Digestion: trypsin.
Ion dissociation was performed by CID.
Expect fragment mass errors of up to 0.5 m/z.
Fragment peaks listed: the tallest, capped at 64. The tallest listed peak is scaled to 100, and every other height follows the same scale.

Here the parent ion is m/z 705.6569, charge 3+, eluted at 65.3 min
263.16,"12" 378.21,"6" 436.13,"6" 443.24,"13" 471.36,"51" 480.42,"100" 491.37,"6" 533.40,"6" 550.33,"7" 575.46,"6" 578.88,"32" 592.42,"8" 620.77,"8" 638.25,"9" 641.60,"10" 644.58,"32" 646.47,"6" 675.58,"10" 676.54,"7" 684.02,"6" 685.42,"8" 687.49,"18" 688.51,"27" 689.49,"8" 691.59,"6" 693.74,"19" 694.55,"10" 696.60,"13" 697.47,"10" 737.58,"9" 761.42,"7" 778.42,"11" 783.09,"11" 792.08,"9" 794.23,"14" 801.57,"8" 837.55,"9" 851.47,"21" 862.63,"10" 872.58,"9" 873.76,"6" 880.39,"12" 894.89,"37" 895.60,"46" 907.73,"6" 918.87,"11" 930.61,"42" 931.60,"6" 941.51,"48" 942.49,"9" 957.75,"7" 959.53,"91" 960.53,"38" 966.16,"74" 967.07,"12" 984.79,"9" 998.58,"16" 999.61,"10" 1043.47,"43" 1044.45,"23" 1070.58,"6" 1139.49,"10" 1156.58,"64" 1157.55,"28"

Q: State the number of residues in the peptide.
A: The peptide has 18 residues.

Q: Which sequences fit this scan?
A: FNDGVMTDYIPTDEELQK
How sure: very strong
Competing matches: -

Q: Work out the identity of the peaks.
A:
480.42 y8++
959.53 y8
1156.58 b10
1043.47 b9
960.53 y8 M+1
578.88 b10++
1157.55 b10 M+1
1044.45 b9 M+1
880.39 b8
783.09 y13-H2O++
862.63 y7
792.08 y13++
984.79 y17++ or b17++
761.42 y6
646.47 y5
533.40 b5

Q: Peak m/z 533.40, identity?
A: m/z 533.40 is labelled b5, which refers to the first 5 residues (FNDGV), charge 1+.

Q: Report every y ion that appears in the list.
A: y5, y6, y7, y8 and y13.